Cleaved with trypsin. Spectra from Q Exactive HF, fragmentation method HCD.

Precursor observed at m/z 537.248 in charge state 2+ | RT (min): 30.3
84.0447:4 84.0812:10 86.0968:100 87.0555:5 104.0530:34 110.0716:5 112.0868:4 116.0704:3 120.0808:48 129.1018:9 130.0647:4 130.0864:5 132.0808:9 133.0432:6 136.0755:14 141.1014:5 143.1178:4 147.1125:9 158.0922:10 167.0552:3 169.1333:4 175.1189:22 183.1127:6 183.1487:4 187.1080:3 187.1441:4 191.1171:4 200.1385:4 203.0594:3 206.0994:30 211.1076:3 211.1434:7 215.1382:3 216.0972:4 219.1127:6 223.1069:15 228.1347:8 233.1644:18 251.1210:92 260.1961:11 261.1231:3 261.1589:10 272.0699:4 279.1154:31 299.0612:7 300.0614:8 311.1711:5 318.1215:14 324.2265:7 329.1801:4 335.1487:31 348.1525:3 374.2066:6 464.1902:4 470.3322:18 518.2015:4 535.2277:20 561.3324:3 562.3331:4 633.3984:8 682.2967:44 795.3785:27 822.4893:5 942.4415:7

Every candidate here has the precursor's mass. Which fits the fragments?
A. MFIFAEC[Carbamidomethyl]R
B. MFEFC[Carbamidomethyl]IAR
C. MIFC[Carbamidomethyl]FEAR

A
Matched b and y ions by option: 8 for A, 4 for B and 3 for C.

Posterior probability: 99%
Fragment annotation: 84.0447 (E-H2O immonium); 86.0968 (L/I immonium); 104.0530 (M immonium); 112.0868 (R-NH3 immonium); 120.0808 (F immonium); 133.0432 (C(cam) immonium); 158.0922 (y1-NH3+); 175.1189 (y1+); 191.1171 (internal FA-CO); 219.1127 (internal FA); 233.1644 (internal FI-CO); 251.1210 (a2+); 261.1589 (internal FI); 279.1154 (b2+); 318.1215 (y2-NH3+); 335.1487 (y2+); 348.1525 (internal FAE); 464.1902 (y3+); 518.2015 (y4-NH3+); 535.2277 (y4+); 682.2967 (y5+); 795.3785 (y6+); 942.4415 (y7+)